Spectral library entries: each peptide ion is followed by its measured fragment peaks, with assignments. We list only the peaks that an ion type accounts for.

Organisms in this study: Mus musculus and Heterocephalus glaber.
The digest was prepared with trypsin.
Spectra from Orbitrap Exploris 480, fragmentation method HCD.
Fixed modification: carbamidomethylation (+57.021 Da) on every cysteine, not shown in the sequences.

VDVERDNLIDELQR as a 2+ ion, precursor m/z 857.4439
'1539.75': 67 <b13> / '1411.72': 61 <b12> / '1383.70': 58 <y11-NH3> / '1298.62': 149 <b11> / '1254.65': 40 <y10-NH3> / '1169.58': 466 <b10> / '1115.58': 122 <y9> / '1054.55': 79 <b9>
'1026.56': 30 <a9> / '1000.54': 175 <y8> / '983.53': 25 <y8-NH3> / '941.47': 62 <b8> / '924.44': 22 <b8-NH3> / '886.50': 56 <y7> / '848.94': 182 <precursor-NH3++> / '848.44': 56 <precursor-H2O++>
'828.40': 47 <b7> / '807.90': 24 <y13++> / '799.39': 24 <y13-NH3++> / '773.42': 103 <y6> / '750.40': 999 <y12++> / '742.39': 27 <y12-NH3++ isotope> / '741.88': 23 <y12-NH3++> / '714.34': 132 <b6>
'660.33': 114 <y5> / '643.31': 27 <y5-NH3> / '636.34': 158 <y10++> / '627.82': 28 <y10-NH3++> / '599.31': 39 <b5> / '585.30': 29 <b10++> / '545.31': 609 <y4> / '527.29': 22 <y4-H2O>
'416.26': 157 <y3> / '399.24': 25 <y3-NH3> / '314.17': 28 <b3> / '303.18': 37 <y2> / '286.15': 86 <y2-NH3> / '242.15': 26 <int(LQ)> / '215.10': 51 <b2> / '187.11': 22 <a2>
'175.12': 243 <y1>
Estimated probability: 99%

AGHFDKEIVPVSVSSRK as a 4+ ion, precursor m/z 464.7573
'997.50': 80 <b9> / '898.45': 147 <b8> / '859.50': 115 <y8> / '785.36': 101 <b7> / '767.35': 81 <b7-H2O> / '762.45': 129 <y7> / '663.38': 807 <y6> / '656.32': 76 <b6>
'646.36': 94 <y6-NH3> / '640.83': 68 <b12++> / '576.35': 264 <y5> / '547.79': 155 <b10++> / '528.22': 119 <b5> / '499.26': 354 <b9++> / '477.28': 999 <y4> / '449.73': 211 <b8++>
'430.26': 300 <y8++> / '421.24': 76 <y8-H2O++> / '390.24': 116 <y3> / '288.68': 59 <y5++> / '266.12': 115 <b3> / '239.14': 60 <y4++> / '197.13': 163 <int(VP)> / '169.13': 260 <int(VP-CO)>
'147.11': 75 <y1> / '129.10': 95 <y1-H2O> / '120.08': 51 <immonium F> / '110.07': 169 <immonium H>
Estimated probability: 99%

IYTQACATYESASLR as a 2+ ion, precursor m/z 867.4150
'1228.57': 832 <y11> / '1157.52': 999 <y10> / '997.50': 357 <y9> / '926.47': 452 <y8> / '662.35': 349 <y6> / '533.31': 283 <y5> / '277.15': 304 <b2> / '249.16': 315 <a2>
Estimated probability: 99%